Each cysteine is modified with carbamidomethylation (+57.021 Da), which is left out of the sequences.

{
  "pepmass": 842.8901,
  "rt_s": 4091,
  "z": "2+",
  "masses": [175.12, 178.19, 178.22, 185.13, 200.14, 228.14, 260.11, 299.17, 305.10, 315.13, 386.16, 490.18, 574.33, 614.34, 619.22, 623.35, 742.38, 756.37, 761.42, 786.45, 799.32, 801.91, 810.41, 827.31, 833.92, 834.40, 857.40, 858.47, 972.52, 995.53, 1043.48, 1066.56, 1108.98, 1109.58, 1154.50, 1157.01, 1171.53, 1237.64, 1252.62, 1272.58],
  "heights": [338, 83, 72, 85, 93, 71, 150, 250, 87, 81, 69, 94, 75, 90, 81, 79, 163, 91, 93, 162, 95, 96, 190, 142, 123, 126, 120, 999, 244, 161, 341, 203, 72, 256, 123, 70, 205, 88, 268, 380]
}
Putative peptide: [Acetyl]-MMQGEAHPSASLIDR
Match probability: 0.99
Could also be: none in contention
Modifications: acetylation on the N-terminus
Molecular formula: C69H113N21O24S2
Mass error: -3.1 ppm
Share of listed intensity explained: 41%
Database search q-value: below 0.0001
From protein: Transmembrane protein 209 (TMEM209, Q96SK2)
Protein positions: 1-15
Protein's organism: Homo sapiens
Measured neutral mass: 1683.766 Da
Residues the ladder does not order: S9-D14
Peaks accounted for: y1+ = 175.12, y7+ = 761.42, y8+ = 858.47, y9+ = 995.53, y10+ = 1066.56, y12+ = 1252.62, y14++ = 756.37, b2+ = 305.10, b4+ = 490.18, b5+ = 619.22, b7+ = 827.31, a7+ = 799.32, QGE internal = 315.13

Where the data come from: The sample was taken from Homo sapiens. Sample details: material: retinal pigment epithelium, organelle-enriched fraction; clinical group: early AMD (Minnesota Grading System stage 2). The proteins had been digested by trypsin. Acquisition instrument: Orbitrap Fusion Lumos.